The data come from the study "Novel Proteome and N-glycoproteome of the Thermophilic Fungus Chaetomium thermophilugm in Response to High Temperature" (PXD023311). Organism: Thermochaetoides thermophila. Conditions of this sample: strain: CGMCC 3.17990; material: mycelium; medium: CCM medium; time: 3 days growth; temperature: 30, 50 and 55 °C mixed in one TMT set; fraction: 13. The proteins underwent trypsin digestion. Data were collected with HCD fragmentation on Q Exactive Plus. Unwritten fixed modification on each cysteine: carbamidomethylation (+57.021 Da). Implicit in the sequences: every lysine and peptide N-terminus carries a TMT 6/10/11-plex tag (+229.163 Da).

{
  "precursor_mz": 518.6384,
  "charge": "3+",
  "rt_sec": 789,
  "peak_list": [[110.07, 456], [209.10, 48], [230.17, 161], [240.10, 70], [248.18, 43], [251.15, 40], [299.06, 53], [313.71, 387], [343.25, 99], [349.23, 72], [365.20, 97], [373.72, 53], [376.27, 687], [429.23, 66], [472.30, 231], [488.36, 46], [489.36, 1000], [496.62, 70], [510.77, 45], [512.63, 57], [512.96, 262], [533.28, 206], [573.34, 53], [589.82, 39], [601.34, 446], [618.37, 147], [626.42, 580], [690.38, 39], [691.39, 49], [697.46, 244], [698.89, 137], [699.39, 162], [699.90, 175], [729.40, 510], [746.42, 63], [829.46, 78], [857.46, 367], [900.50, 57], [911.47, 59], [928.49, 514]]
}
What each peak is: 376.27 y1; 489.36 y2; 626.42 y3; 313.71 y3²⁺; 697.46 y4; 349.23 y4²⁺; 343.25 b1; 472.30 b2; 601.34 b3; 729.40 b4; 857.46 b5; 928.49 b6; 533.28 b7²⁺; 589.82 b8²⁺; 911.47 b6-NH3; 573.34 a3; 829.46 a5; 900.50 a6; 512.63 prec-H2O³⁺; 512.96 prec-NH3³⁺; 209.10 int. AH; 251.15 int. HL; 110.07 immonium H; 230.17 whole tag
Top hit: LEEQQAHLK (confidence 99%)
Modifications: only the fixed ones | Molecular formula: C63[13C]8H118N16[15N]2O20 | Monoisotopic mass: 1552.8979 Da | Share of listed intensity explained: 83% | Organism: Chaetomium thermophilum | Precursor neutral mass: 1552.893 Da | Residues the ladder does not order: none